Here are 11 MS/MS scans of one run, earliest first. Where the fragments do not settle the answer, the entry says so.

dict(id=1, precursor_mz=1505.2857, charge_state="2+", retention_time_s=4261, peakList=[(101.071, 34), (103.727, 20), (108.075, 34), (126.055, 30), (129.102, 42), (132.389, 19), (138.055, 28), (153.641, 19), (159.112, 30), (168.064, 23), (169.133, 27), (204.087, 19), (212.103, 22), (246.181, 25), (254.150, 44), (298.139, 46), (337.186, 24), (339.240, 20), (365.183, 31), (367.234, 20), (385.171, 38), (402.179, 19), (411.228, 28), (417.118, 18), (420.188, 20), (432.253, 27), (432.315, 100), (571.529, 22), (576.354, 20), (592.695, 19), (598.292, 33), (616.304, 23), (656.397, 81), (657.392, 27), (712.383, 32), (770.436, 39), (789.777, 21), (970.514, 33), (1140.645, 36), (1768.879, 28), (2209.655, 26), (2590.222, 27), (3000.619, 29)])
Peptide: SFQGPVLIGSAQGGVNIEDVAAENPEAIVK
Estimated confidence: uncertain
Other possibilities: none in contention
Fragment annotation:
101.071  imm Q
129.102  y1-H2O
246.181  y2
254.150  int. GPV
298.139  int. PEA
367.234  int. GPVL
402.179  b4-H2O
420.188  b4
598.292  b6-H2O
616.304  b6
656.397  y6
770.436  y7
970.514  y9
1140.645  y11

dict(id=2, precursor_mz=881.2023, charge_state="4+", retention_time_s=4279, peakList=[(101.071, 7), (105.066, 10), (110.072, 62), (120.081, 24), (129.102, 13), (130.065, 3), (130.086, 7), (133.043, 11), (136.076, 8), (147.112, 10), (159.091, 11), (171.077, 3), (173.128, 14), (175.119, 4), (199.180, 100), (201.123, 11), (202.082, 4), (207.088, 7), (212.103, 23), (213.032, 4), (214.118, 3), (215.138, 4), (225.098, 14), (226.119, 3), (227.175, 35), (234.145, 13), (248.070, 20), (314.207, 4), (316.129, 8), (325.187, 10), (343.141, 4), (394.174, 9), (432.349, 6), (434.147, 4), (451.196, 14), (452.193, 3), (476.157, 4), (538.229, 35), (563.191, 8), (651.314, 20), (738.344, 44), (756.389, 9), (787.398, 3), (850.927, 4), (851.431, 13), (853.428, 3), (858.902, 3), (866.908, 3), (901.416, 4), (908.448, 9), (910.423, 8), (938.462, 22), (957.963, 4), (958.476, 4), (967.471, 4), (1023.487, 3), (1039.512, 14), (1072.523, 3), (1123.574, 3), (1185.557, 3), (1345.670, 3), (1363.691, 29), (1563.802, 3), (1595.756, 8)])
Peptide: LLSC[Carbamidomethyl]WEITNHGVVNVVHSLPNLTSLSLSGC[Carbamidomethyl]SK
Estimated confidence: probable
Other possibilities: none in contention
Fragment annotation:
110.072  imm H
129.102  y1-H2O
130.086  y1-NH3
133.043  imm C(cam)
147.112  y1
159.091  imm W
173.128  int. LS-CO
199.180  a2
201.123  int. LS
207.088  int. HS-H2O
212.103  int. PN
214.118  int. VN
215.138  int. IT
225.098  int. HS
227.175  b2
234.145  y2
248.070  int. SC[Carbamidomethyl]
314.207  b3
316.129  int. WE
325.187  int. LPN
394.174  y3
434.147  int. SC[Carbamidomethyl]W
451.196  y4
476.157  int. C[Carbamidomethyl]WE
538.229  y5
563.191  int. SC[Carbamidomethyl]WE
651.314  y6
738.344  y7
850.927  y16²⁺
851.431  y8
853.428  b15-NH3²⁺
938.462  y9
1039.512  y10
1345.670  y13-H2O
1363.691  y13
1563.802  y15

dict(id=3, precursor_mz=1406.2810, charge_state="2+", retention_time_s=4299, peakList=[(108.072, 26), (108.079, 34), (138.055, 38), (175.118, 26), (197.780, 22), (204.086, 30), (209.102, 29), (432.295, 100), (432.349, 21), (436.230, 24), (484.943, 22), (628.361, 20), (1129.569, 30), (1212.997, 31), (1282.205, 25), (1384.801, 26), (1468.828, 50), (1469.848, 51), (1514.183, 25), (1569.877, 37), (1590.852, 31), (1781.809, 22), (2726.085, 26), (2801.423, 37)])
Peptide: AHINIQDSIHLTPVLTSSILNQIAGR
Estimated confidence: uncertain
Other possibilities: none in contention
Fragment annotation:
175.118  y1
209.102  b2
436.230  b4
1129.569  b10
1282.205  b24-NH3²⁺
1468.828  y14
1569.877  y15

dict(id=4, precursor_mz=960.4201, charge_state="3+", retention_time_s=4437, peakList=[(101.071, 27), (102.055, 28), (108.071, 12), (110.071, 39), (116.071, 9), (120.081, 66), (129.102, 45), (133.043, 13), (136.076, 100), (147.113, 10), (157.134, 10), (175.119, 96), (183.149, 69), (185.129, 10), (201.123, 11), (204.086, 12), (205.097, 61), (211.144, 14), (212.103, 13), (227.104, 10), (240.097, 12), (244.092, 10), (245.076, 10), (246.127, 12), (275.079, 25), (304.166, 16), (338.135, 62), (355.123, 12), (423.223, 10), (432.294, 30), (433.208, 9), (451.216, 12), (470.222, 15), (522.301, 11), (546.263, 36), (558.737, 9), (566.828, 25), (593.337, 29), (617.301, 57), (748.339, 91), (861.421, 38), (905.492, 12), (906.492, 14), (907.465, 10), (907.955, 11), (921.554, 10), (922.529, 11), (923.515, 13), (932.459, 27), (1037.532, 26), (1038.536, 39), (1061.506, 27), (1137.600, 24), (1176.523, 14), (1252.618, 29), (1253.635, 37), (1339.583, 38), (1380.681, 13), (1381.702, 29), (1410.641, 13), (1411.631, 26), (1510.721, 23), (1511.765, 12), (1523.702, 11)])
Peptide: [Gln->pyro-Glu]-QEPLGSDSEGVNC[Carbamidomethyl]LAYDEAIMAQQDR
Estimated confidence: secure
Other possibilities: none in contention
Fragment annotation:
101.071  imm Q
102.055  imm E
133.043  imm C(cam)
136.076  imm Y
175.119  y1
338.135  b3
423.223  a4
433.208  b4-H2O
451.216  b4
470.222  int. PLGSD
546.263  y4
617.301  y5
748.339  y6
861.421  y7
932.459  y8
1061.506  y9
1176.523  y10
1339.583  y11
1410.641  y12
1523.702  y13

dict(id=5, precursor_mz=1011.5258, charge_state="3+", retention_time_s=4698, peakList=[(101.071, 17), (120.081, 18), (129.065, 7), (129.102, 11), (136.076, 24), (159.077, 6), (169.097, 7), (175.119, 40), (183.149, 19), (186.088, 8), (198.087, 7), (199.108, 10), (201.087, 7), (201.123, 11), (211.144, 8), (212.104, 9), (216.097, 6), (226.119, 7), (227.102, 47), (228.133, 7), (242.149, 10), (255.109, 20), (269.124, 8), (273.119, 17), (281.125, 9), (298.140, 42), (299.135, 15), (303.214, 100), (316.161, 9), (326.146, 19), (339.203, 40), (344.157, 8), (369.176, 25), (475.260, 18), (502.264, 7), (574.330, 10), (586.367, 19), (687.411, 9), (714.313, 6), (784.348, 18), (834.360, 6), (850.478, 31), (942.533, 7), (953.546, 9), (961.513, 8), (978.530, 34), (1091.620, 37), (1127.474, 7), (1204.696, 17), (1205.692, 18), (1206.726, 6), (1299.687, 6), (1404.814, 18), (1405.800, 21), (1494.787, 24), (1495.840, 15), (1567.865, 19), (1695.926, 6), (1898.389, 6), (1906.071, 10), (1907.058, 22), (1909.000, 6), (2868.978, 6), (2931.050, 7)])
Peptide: AGGSAPEAAGSAEAPLQYSLLLQYLVGDKR
Estimated confidence: secure
Other possibilities: none in contention
Fragment annotation:
101.071  a2
129.065  b2
136.076  imm Y
159.077  int. SA
169.097  int. AP
175.119  y1
183.149  int. PL-CO
186.088  b3
198.087  int. GSA-H2O
199.108  int. PE-CO
201.087  int. EA
201.123  int. SL
211.144  int. PL
216.097  int. GSA
227.102  int. PE
242.149  int. LQ
255.109  b4-H2O
273.119  b4
298.140  int. APE
303.214  y2
316.161  a5
326.146  b5-H2O
339.203  int. PLQ
344.157  b5
369.176  int. APEA
475.260  y4
502.264  int. PLQY
574.330  y5
687.411  y6
850.478  y7
953.546  y16²⁺
961.513  y8-NH3
978.530  y8
1091.620  y9
1204.696  y10
1205.692  y10 13C
1404.814  y12
1567.865  y13
1695.926  y14
1906.071  y16
1907.058  y16 13C

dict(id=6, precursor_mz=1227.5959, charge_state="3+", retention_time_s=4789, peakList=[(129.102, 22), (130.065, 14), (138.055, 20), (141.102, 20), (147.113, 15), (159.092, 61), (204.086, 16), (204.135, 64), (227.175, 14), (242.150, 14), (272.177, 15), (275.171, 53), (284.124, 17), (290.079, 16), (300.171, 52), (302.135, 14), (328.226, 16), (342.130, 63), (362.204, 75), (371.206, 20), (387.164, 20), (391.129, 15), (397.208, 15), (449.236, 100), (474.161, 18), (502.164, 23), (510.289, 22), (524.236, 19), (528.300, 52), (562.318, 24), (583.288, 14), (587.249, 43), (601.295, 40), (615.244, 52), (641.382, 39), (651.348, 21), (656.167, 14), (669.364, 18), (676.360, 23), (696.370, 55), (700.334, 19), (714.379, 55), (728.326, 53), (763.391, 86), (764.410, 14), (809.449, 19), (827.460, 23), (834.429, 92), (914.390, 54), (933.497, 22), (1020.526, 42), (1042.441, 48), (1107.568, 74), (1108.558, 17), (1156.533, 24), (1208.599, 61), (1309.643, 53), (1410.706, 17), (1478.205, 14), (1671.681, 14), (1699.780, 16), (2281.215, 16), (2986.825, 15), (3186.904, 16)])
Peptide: LWAETLLPEDC[Carbamidomethyl]LLGEQIC[Carbamidomethyl]ETTTSSVASNLSSAGK
Estimated confidence: secure
Other possibilities: none in contention
Fragment annotation:
129.102  y1-H2O
147.113  y1
159.092  imm W
204.135  y2
227.175  int. LL
242.150  int. QI
272.177  a2
275.171  y3
284.124  int. AET-H2O
290.079  int. C[Carbamidomethyl]E
300.171  b2
302.135  int. AET
342.130  int. PED
362.204  y4
371.206  b3
387.164  int. WAE
391.129  int. C[Carbamidomethyl]ET
449.236  y5
562.318  y6
583.288  b5-H2O
601.295  b5
615.244  int. PEDC[Carbamidomethyl]L
676.360  y7
696.370  b6-H2O
714.379  b6
728.326  int. PEDC[Carbamidomethyl]LL
763.391  y8
809.449  b7-H2O
827.460  b7
834.429  y9
933.497  y10
1020.526  y11
1107.568  y12
1208.599  y13
1309.643  y14
1410.706  y15
1699.780  y17

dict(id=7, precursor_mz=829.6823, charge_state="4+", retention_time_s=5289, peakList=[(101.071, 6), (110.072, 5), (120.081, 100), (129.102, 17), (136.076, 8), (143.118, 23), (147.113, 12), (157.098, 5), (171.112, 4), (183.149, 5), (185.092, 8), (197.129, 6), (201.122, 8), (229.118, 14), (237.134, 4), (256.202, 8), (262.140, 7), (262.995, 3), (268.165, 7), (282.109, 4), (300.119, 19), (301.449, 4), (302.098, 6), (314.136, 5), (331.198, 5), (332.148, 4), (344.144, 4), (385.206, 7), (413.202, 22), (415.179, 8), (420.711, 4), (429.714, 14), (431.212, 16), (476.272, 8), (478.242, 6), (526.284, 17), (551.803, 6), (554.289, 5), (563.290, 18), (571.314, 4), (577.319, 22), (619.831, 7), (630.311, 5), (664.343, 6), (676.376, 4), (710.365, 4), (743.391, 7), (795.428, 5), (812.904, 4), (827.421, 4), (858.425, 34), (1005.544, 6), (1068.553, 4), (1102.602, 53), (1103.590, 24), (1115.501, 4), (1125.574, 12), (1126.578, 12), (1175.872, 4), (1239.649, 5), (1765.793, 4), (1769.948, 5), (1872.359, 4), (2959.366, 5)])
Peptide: GHHVAQLDPLGILDADLDSFVPSDLITTIDK
Estimated confidence: secure
Other possibilities: none in contention
Fragment annotation:
101.071  imm Q
110.072  imm H
120.081  imm F
129.102  y1-H2O
143.118  int. VA-CO
147.113  y1
157.098  int. PS-CO
171.112  int. VA
185.092  int. PS
197.129  int. VP
201.122  int. LD-CO
229.118  int. LD
237.134  int. HV
262.140  y2
268.165  int. PLG
282.109  int. PSD-H2O
300.119  int. PSD
302.098  int. DAD
314.136  b3-H2O
332.148  b3
344.144  int. DLD
413.202  b4-H2O
415.179  int. LDAD
420.711  b8-H2O²⁺
429.714  b8²⁺
431.212  b4
476.272  y4
478.242  b9²⁺
526.284  int. PSDLI
551.803  y10²⁺
554.289  b11-H2O²⁺
563.290  b11²⁺
577.319  y5
619.831  b12²⁺
630.311  b6
676.376  b13²⁺
743.391  b7
858.425  b8
1005.544  y9
1068.553  b10
1102.602  y10
1125.574  b11
1126.578  b11 13C

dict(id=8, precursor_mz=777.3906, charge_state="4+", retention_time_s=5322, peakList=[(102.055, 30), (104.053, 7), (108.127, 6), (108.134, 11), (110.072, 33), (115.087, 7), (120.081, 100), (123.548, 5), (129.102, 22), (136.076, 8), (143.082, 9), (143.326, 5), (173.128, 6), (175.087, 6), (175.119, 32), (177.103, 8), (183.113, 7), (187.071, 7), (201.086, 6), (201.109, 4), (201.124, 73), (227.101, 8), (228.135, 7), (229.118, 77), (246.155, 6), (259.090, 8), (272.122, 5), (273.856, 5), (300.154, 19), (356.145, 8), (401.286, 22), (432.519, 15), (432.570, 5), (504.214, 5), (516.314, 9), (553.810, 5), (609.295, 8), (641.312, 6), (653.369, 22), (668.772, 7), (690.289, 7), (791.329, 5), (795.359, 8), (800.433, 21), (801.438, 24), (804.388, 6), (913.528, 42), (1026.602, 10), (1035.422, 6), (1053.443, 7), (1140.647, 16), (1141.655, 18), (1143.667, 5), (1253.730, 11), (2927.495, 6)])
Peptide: VEAASGFTSEEKDPEEFLNILFHDILR
Estimated confidence: probable
Other possibilities: none in contention
Fragment annotation:
102.055  imm E
110.072  imm H
115.087  int. AA-CO
120.081  imm F
143.082  int. AA
175.119  y1
201.086  int. EA
201.124  a2
227.101  int. PE
228.135  int. LN
229.118  b2
259.090  int. EE
272.122  int. EAA
300.154  b3
356.145  int. PEE
401.286  y3
516.314  y4
653.369  y5
800.433  y6
913.528  y7
1026.602  y8
1140.647  y9
1141.655  y9 13C
1253.730  y10

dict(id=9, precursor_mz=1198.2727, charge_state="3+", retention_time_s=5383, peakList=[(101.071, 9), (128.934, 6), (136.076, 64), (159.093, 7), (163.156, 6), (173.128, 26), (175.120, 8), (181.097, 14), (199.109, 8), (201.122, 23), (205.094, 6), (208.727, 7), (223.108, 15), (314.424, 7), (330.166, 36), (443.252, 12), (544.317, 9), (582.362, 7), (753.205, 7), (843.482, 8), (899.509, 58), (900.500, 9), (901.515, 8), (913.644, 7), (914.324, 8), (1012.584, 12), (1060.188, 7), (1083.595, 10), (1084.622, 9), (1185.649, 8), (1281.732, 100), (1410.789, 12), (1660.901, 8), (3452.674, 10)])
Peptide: SIELEWDGPMAVTEYVISYQPTALGGLQLQQR
Estimated confidence: probable
Other possibilities: none in contention
Fragment annotation:
101.071  imm Q
136.076  imm Y
159.093  imm W
173.128  a2
175.120  y1
181.097  int. PT-H2O
199.109  int. PT
201.122  b2
330.166  b3
443.252  b4
544.317  y4
899.509  y8
1012.584  y9
1281.732  y12

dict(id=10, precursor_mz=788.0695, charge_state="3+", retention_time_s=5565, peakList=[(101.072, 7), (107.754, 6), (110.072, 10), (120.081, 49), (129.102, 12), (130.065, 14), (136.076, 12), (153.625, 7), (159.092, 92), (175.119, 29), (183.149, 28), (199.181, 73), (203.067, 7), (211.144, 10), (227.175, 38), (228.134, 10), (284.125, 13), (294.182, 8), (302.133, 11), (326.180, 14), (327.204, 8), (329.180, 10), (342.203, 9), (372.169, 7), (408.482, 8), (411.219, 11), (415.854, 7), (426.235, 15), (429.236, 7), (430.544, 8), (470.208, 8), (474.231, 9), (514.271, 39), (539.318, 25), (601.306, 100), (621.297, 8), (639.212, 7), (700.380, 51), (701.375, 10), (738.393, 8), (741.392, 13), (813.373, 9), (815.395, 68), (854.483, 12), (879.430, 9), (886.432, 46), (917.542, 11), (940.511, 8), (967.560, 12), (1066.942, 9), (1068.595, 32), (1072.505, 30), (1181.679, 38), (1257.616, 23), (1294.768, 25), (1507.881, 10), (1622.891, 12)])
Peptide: FSGNFLVNLLGQWADVSGGGPAR
Estimated confidence: probable
Other possibilities: none in contention
Fragment annotation:
101.072  imm Q
120.081  imm F
159.092  imm W
175.119  y1
228.134  int. NL
284.125  int. DVS-H2O
302.133  int. DVS
326.180  y3-NH3
327.204  int. LVN
514.271  y6
601.306  y7
700.380  y8
815.395  y9
879.430  b8
886.432  y10
1072.505  y11
1257.616  y13
Probable second peptide in the scan: LIDSVPLTNLLLTLLSTSYRK (3+, m/z 787.46): b2 227.175, b3 342.203, y9 1068.595, y10 1181.679, y11 1294.768

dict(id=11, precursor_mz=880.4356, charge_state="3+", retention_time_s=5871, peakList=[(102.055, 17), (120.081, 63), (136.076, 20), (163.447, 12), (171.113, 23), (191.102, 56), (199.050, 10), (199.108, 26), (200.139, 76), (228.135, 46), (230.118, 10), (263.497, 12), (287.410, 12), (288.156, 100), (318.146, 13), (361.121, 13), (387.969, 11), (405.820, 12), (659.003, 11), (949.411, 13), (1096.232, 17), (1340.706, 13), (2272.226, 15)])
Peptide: NIATYEEQLVALFGTNMDIVEPTA
Estimated confidence: uncertain
Other possibilities: none in contention
Fragment annotation:
102.055  imm E
120.081  imm F
136.076  imm Y
171.113  int. VA
191.102  y2
199.108  int. PT
200.139  a2
228.135  b2
288.156  y3
949.411  b8

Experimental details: Sample from Mus musculus. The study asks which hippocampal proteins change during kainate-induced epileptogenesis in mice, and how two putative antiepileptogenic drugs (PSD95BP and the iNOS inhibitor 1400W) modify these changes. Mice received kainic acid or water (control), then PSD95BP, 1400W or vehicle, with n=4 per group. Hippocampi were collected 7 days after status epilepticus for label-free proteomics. Sample conditions: strain: C57BL/6J; material: hippocampus; time: 7 days after status epilepticus induction. Protease used: trypsin. MS used: Q Exactive.